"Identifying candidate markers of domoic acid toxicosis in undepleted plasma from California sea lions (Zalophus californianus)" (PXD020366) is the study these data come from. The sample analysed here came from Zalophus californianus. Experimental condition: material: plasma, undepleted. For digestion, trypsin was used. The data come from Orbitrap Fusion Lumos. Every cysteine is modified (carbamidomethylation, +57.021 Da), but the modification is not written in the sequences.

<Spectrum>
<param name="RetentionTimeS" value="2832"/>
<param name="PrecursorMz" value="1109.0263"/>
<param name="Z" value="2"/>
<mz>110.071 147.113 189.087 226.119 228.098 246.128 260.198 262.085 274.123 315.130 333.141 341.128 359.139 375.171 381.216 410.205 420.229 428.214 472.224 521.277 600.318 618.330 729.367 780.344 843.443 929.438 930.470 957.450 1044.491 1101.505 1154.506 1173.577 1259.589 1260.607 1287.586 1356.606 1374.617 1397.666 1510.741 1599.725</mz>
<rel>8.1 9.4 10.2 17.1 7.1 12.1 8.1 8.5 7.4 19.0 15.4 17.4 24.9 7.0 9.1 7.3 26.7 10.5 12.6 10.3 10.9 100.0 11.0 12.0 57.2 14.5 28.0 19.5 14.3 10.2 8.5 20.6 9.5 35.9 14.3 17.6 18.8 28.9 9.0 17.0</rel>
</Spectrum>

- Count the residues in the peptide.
  The peptide is 20 residues long.

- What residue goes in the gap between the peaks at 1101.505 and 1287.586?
  Spacing 186.081 -> tryptophan (W), residue mass 186.079.

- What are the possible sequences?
  TSGSITCLHSGWSPQPTCIK
Est. probability: 0.99

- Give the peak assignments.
  y1 (147.11), y2 (260.20), y3 (420.23), y4 (521.28), y5 (618.33), y7 (843.44), y8 (930.47), y10 (1173.58), y11 (1260.61), y12 (1397.67), y13 (1510.74), b2 (189.09), b4 (333.14), b9 (957.45), b11 (1101.51), b12 (1287.59), b13 (1374.62), b15 (1599.73), y5-H2O (600.32), y6-NH3 (729.37), b3-H2O (228.10), b4-H2O (315.13), b5-H2O (428.21), b13-H2O (1356.61), a12 (1259.59), int(PQ) (226.12), int(CL-CO) (246.13), int(TC) (262.09), int(CL) (274.12), int(PTC-H2O) (341.13), int(PTC) (359.14), int(ITC) (375.17), int(SPQP) (410.21), int(PTCI) (472.22), Imm-H (110.07)

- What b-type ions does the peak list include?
  b2, b4, b9, b11, b12, b13 and b15.

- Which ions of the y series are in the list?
  y1, y2, y3, y4, y5, y7, y8, y10, y11, y12 and y13.